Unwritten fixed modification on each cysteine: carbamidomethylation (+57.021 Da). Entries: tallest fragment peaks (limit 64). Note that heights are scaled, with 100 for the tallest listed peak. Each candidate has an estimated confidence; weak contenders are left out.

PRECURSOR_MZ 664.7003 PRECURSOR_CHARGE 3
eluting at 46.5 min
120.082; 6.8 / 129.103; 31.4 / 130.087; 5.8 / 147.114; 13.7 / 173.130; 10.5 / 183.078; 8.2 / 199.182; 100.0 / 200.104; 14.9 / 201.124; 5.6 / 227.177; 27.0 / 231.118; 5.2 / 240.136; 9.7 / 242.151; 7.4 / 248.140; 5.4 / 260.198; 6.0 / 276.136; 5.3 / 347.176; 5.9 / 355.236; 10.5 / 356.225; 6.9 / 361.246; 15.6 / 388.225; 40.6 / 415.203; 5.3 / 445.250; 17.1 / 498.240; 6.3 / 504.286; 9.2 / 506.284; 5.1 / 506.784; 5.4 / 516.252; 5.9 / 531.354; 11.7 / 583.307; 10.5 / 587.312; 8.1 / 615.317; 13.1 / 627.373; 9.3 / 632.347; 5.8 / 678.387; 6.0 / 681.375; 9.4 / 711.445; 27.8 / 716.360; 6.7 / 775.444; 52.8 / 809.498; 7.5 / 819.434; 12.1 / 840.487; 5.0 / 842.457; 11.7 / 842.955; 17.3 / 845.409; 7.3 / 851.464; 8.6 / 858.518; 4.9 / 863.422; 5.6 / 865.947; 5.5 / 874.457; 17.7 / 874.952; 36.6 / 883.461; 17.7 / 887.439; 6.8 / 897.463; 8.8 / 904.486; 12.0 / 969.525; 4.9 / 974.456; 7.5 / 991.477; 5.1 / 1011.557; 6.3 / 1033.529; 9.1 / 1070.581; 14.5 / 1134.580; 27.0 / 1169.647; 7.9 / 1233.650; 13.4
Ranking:
1. LIQFEKVTEEPM[+15.9949]GITLK, 99%
Precursor mass error: +7.1 ppm
Bonds covered: 13 of 16
Order not shown by the fragments: F4-E5, G13-I14
Peak annotations: {"a2": 199.182, "y7": 775.444, "y7^2": 388.225, "y15-17^2": 874.952, "y1-18": 129.103, "y7-64": 711.445, "b2": 227.177, "y10": 1134.580, "y15^2": 883.461, "y15-18^2": 874.457, "y3": 361.246, "y10-64": 1070.581, "y1": 147.114, "y11": 1233.650, "y14^2": 819.434, "y8": 904.486, "y5": 531.354, "b3": 355.236, "int(VT-28)": 173.130, "y12^2": 681.375, "int(FEKV)": 504.286, "y9": 1033.529, "y15-64^2": 851.464, "y11-64": 1169.647, "int(IQ)": 242.151, "y7-64^2": 356.225, "immonium F": 120.082, "y2": 260.198, "y6": 678.387, "int(PM[+15.9949]GIT)": 516.252, "y1-17": 130.087, "int(VT)": 201.124, "int(QF-28)": 248.140, "int(PM[+15.9949]GI)": 415.203, "int(QF)": 276.136, "y8-64": 840.487, "y9-64": 969.525, "b7": 858.518}

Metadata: Sample species: Homo sapiens. enzyme=trypsin. The technique used to fragment the peptides was HCD.